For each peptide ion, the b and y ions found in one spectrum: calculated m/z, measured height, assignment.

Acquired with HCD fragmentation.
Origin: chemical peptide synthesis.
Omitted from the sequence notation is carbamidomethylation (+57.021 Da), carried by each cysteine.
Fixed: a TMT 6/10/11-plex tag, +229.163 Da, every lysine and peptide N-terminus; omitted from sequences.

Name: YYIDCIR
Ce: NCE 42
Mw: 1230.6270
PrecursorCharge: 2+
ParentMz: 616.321
ms2:
  - [175.119, 67.0, "y(1)"]
  - [288.203, 9.0, "y(2)"]
  - [393.234, 100.0, "b(1)"]
  - [448.234, 94.0, "y(3)"]
  - [556.297, 60.0, "b(2)"]
  - [563.261, 10.0, "y(4)"]
  - [669.381, 21.0, "b(3)"]
  - [676.345, 7.0, "y(5)"]
  - [784.408, 60.0, "b(4)"]
  - [839.408, 16.0, "y(6)"]
  - [944.439, 9.0, "b(5)"]

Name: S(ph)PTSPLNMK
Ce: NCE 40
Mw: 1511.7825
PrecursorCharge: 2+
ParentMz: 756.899
ms2:
  - [376.276, 94.0, "y(1)"]
  - [397.169, 100.0, "b(1)"]
  - [416.252, 6.0, "y(5)(2+)"]
  - [507.316, 52.0, "y(2)"]
  - [621.359, 58.0, "y(3)"]
  - [734.443, 13.0, "y(4)"]
  - [831.496, 83.0, "y(5)"]
  - [918.528, 25.0, "y(6)"]
  - [1019.576, 10.0, "y(7)"]
  - [1116.628, 30.0, "y(8)"]

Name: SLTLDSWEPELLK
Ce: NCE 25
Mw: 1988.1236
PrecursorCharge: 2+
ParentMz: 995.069
ms2:
  - [317.202, 18.0, "b(1)"]
  - [376.276, 56.0, "y(1)"]
  - [430.286, 26.0, "b(2)"]
  - [489.360, 27.0, "y(2)"]
  - [531.334, 30.0, "b(3)"]
  - [602.444, 20.0, "y(3)"]
  - [644.418, 23.0, "b(4)"]
  - [759.445, 100.0, "b(5)"]
  - [828.539, 100.0, "y(5)"]
  - [846.477, 14.0, "b(6)"]
  - [957.582, 31.0, "y(6)"]
  - [1032.556, 22.0, "b(7)"]
  - [1143.661, 14.0, "y(7)"]
  - [1161.599, 78.0, "b(8)"]
  - [1230.693, 74.0, "y(8)"]
  - [1345.720, 23.0, "y(9)"]
  - [1387.694, 11.0, "b(10)"]
  - [1458.804, 10.0, "y(10)"]
  - [1500.778, 15.0, "b(11)"]
  - [1559.852, 13.0, "y(11)"]
  - [1613.862, 14.0, "b(12)"]

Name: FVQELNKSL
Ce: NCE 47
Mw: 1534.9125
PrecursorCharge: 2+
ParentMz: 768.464
ms2:
  - [377.239, 100.0, "b(1)"]
  - [476.307, 37.0, "b(2)"]
  - [576.392, 15.0, "y(3)"]
  - [604.366, 30.0, "b(3)"]
  - [690.435, 10.0, "y(4)"]
  - [733.408, 25.0, "b(4)"]
  - [803.519, 4.0, "y(5)"]
  - [846.492, 5.0, "b(5)"]
  - [932.561, 3.0, "y(6)"]
  - [960.535, 4.0, "b(6)"]
  - [1060.620, 2.0, "y(7)"]
  - [1159.688, 1.0, "y(8)"]

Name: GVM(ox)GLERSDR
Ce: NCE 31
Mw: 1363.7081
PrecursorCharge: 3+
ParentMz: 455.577
ms2:
  - [175.119, 100.0, "y(1)"]
  - [287.192, 5.4, "b(1)"]
  - [290.146, 5.4, "y(2)"]
  - [331.664, 2.7, "y(5)(2+)"]
  - [377.178, 18.9, "y(3)"]
  - [386.260, 29.7, "b(2)"]
  - [494.776, 2.7, "b(7)(2+)"]
  - [533.295, 5.4, "b(3)"]
  - [590.317, 35.1, "b(4)"]
  - [595.805, 56.7, "b(9)(2+)"]
  - [703.401, 5.4, "b(5)"]
  - [832.444, 5.4, "b(6)"]

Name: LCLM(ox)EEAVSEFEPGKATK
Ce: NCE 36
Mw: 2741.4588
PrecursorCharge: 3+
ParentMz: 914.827
ms2:
  - [343.254, 19.0, "b(1)"]
  - [376.276, 10.0, "y(1)"]
  - [477.323, 10.0, "y(2)"]
  - [503.285, 25.0, "b(2)"]
  - [530.350, 100.0, "y(6)(2+)"]
  - [548.361, 16.0, "y(3)"]
  - [594.871, 15.0, "y(7)(2+)"]
  - [616.369, 21.0, "b(3)"]
  - [668.405, 18.0, "y(8)(2+)"]
  - [732.927, 5.0, "y(9)(2+)"]
  - [763.404, 12.0, "b(4)"]
  - [776.443, 17.0, "y(10)(2+)"]
  - [825.977, 7.0, "y(11)(2+)"]
  - [861.496, 8.0, "y(12)(2+)"]
  - [892.447, 9.0, "b(5)"]
  - [962.640, 8.0, "y(5)"]
  - [990.538, 8.0, "y(14)(2+)"]
  - [1021.490, 12.0, "b(6)"]
  - [1059.693, 74.0, "y(6)"]
  - [1092.527, 20.0, "b(7)"]
  - [1188.735, 17.0, "y(7)"]
  - [1191.595, 11.0, "b(8)"]
  - [1335.804, 10.0, "y(8)"]
  - [1407.670, 5.0, "b(10)"]
  - [1464.846, 5.0, "y(9)"]
  - [1551.878, 13.0, "y(10)"]

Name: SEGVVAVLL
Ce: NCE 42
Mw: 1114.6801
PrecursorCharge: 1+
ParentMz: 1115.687
ms2:
  - [245.186, 2.0, "y(2)"]
  - [317.202, 21.0, "b(1)"]
  - [446.245, 41.0, "b(2)"]
  - [503.266, 100.0, "b(3)"]
  - [602.335, 92.0, "b(4)"]
  - [701.403, 52.0, "b(5)"]
  - [772.440, 26.0, "b(6)"]
  - [871.509, 3.0, "b(7)"]

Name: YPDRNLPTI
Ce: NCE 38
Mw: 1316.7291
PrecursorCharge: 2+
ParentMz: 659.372
ms2:
  - [132.102, 3.0, "y(1)"]
  - [233.150, 22.0, "y(2)"]
  - [330.202, 63.0, "y(3)"]
  - [381.211, 32.0, "b(4)(2+)"]
  - [393.234, 100.0, "b(1)"]
  - [438.232, 48.0, "b(5)(2+)"]
  - [443.286, 4.0, "y(4)"]
  - [463.259, 1.0, "y(8)(2+)"]
  - [490.286, 2.0, "b(2)"]
  - [494.774, 26.0, "b(6)(2+)"]
  - [543.301, 16.0, "b(7)(2+)"]
  - [593.825, 19.0, "b(8)(2+)"]
  - [605.313, 51.0, "b(3)"]
  - [713.430, 44.0, "y(6)"]
  - [761.414, 4.0, "b(4)"]
  - [828.457, 2.0, "y(7)"]
  - [875.457, 5.0, "b(5)"]
  - [925.510, 71.0, "y(8)"]
  - [988.541, 5.0, "b(6)"]

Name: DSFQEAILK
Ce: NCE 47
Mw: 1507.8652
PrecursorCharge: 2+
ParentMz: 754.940
ms2:
  - [345.197, 100.0, "b(1)"]
  - [376.276, 61.0, "y(1)"]
  - [432.229, 64.0, "b(2)"]
  - [489.360, 32.0, "y(2)"]
  - [579.298, 35.0, "b(3)"]
  - [602.444, 8.0, "y(3)"]
  - [673.481, 7.0, "y(4)"]
  - [707.356, 40.0, "b(4)"]
  - [802.524, 2.0, "y(5)"]
  - [836.399, 53.0, "b(5)"]
  - [907.436, 25.0, "b(6)"]
  - [1020.520, 3.0, "b(7)"]

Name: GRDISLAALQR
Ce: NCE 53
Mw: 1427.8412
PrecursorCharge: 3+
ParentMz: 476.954
ms2:
  - [175.119, 100.0, "y(1)"]
  - [222.150, 35.0, "b(2)(2+)"]
  - [279.664, 60.0, "b(3)(2+)"]
  - [287.192, 24.0, "b(1)"]
  - [303.178, 15.0, "y(2)"]
  - [336.206, 6.0, "b(4)(2+)"]
  - [379.730, 40.0, "y(7)(2+)"]
  - [416.262, 12.0, "y(3)"]
  - [436.264, 24.0, "b(6)(2+)"]
  - [443.293, 6.0, "b(2)"]
  - [471.782, 15.0, "b(7)(2+)"]
  - [487.299, 13.0, "y(4)"]
  - [507.301, 1.0, "b(8)(2+)"]
  - [558.336, 27.0, "y(5)"]
  - [671.420, 7.0, "y(6)"]
  - [758.452, 12.0, "y(7)"]
  - [871.536, 6.0, "y(8)"]
  - [942.557, 4.0, "b(7)"]

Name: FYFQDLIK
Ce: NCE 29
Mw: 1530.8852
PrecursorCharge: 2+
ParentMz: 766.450
ms2:
  - [376.276, 67.0, "y(1)"]
  - [377.239, 51.0, "b(1)"]
  - [489.360, 26.0, "y(2)"]
  - [540.302, 40.0, "b(2)"]
  - [602.444, 98.0, "y(3)"]
  - [687.370, 31.0, "b(3)"]
  - [717.471, 30.0, "y(4)"]
  - [815.429, 20.0, "b(4)"]
  - [845.529, 23.0, "y(5)"]
  - [930.456, 100.0, "b(5)"]
  - [992.598, 36.0, "y(6)"]
  - [1043.540, 27.0, "b(6)"]
  - [1155.661, 45.0, "y(7)"]
  - [1156.624, 52.0, "b(7)"]

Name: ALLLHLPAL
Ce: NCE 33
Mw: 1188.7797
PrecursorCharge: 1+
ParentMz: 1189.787
ms2:
  - [300.192, 3.0, "y(3)"]
  - [301.207, 5.0, "b(1)"]
  - [413.276, 1.0, "y(4)"]
  - [414.291, 16.0, "b(2)"]
  - [527.375, 44.0, "b(3)"]
  - [550.335, 3.0, "y(5)"]
  - [640.460, 72.0, "b(4)"]
  - [777.518, 100.0, "b(5)"]
  - [890.602, 59.0, "b(6)"]
  - [987.655, 1.0, "b(7)"]
  - [1058.692, 2.0, "b(8)"]

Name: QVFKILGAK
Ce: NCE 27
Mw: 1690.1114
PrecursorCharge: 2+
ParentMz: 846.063
ms2:
  - [358.229, 51.0, "b(1)"]
  - [376.276, 66.0, "y(1)"]
  - [447.313, 31.0, "y(2)"]
  - [457.297, 48.0, "b(2)"]
  - [504.334, 100.0, "y(3)"]
  - [537.857, 12.0, "b(5)(2+)"]
  - [594.399, 27.0, "b(6)(2+)"]
  - [604.366, 16.0, "b(3)"]
  - [617.418, 57.0, "y(4)"]
  - [617.918, 27.0, "y(7)(2+)"]
  - [622.910, 13.0, "b(7)(2+)"]
  - [658.429, 20.0, "b(8)(2+)"]
  - [667.452, 52.0, "y(8)(2+)"]
  - [730.502, 31.0, "y(5)"]
  - [961.624, 33.0, "b(4)"]
  - [1074.708, 41.0, "b(5)"]
  - [1087.760, 16.0, "y(6)"]
  - [1187.792, 58.0, "b(6)"]
  - [1234.829, 24.0, "y(7)"]
  - [1244.813, 15.0, "b(7)"]
  - [1315.850, 24.0, "b(8)"]
  - [1333.897, 32.0, "y(8)"]

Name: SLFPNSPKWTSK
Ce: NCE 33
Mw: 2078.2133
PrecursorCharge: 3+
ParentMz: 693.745
ms2:
  - [317.202, 28.6, "b(1)"]
  - [376.276, 14.3, "y(1)"]
  - [430.286, 42.8, "b(2)"]
  - [463.308, 14.3, "y(2)"]
  - [564.355, 21.4, "y(3)"]
  - [577.355, 71.4, "b(3)"]
  - [602.876, 64.3, "y(6)(2+)"]
  - [646.392, 21.4, "y(7)(2+)"]
  - [665.400, 35.7, "b(8)(2+)"]
  - [750.435, 21.4, "y(4)"]
  - [751.940, 100.0, "y(9)(2+)"]
  - [758.440, 14.3, "b(9)(2+)"]
  - [788.450, 7.1, "b(5)"]
  - [825.474, 21.4, "y(10)(2+)"]
  - [875.482, 7.1, "b(6)"]
  - [882.016, 7.1, "y(11)(2+)"]